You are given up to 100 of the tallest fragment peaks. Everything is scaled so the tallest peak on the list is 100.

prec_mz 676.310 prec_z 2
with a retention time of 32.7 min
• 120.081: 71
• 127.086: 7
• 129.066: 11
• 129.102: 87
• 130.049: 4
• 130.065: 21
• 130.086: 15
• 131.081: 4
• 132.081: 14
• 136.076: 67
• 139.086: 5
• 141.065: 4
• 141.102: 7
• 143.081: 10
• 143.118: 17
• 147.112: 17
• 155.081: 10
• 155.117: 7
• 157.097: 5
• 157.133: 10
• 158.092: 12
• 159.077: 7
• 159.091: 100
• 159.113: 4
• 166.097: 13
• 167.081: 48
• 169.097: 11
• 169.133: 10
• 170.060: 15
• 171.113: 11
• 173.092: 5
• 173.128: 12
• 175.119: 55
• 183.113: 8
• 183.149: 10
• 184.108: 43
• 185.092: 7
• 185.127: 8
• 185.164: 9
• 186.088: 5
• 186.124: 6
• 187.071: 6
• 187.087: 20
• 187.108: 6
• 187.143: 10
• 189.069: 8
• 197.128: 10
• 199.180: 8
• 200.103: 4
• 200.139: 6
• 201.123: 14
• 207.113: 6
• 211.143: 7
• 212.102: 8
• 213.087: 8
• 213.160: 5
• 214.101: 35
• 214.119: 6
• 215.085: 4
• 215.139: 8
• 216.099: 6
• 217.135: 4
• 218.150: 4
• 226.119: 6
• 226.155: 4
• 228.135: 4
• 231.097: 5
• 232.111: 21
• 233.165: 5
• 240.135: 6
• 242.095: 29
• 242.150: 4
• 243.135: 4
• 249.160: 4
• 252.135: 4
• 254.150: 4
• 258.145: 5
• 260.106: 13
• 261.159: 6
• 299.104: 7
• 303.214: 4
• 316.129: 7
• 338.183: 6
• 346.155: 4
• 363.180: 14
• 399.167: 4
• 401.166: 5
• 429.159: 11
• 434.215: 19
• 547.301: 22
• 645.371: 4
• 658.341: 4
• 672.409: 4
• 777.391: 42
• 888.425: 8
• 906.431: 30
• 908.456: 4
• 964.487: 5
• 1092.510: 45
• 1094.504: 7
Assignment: QMWETELAGMR, 0.99
PTMs: none
Calculated monoisotopic mass: 1350.6060 Da
Share of listed intensity explained: 31%
Backbone bonds with an ion: 7 of 10
Measured neutral mass: 1350.605 Da
Stretches of unproven order: Q1-M2, T5-E6, G9-M10
Peak assignments: 158.092 y1-17, 159.091 Imm-W, 175.119 y1, 232.111 a2, 242.095 b2-18, 242.150 int. LAG, 260.106 b2, 346.155 y3-17, 363.180 y3, 429.159 b3-17, 434.215 y4, 547.301 y5, 777.391 y7, 888.425 y8-18, 906.431 y8, 1092.510 y9

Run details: The sample: organism: polyphosphate accumulating organism enrichment (Ca. Accumulibacter, Dechloromonas); material: extracellular polymeric substances of enrichment biomass; treatment: 13C-acetate labelling; medium: mineral medium with acetate and yeast extract; setting: anaerobic-aerobic sequencing batch reactor, end of aerobic phase; extract: alkaline EPS extraction (0.1 M NaOH, 80 °C). Digestion was done with trypsin. For these measurements the instrument was Q Exactive and fragmentation was done by HCD.